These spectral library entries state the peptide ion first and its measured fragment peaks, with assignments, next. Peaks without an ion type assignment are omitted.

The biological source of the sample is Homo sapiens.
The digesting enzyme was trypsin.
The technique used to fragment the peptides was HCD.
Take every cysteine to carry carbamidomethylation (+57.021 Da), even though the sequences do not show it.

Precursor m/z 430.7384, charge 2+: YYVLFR
120.081 (2) "immonium F";
136.076 (66) "immonium Y";
158.093 (2) "y1-NH3";
175.120 (9) "y1";
185.166 (1) "VL-CO internal";
213.161 (1) "VL internal";
299.140 (76) "a2";
305.162 (5) "y2-NH3";
322.189 (7) "y2";
327.135 (21) "b2";
418.247 (1) "y3-NH3";
426.204 (2) "b3";
435.273 (29) "y3";
517.317 (2) "y4-NH3";
534.342 (100) "y4";
697.406 (21) "y5"
Estimated confidence: very strong, 99%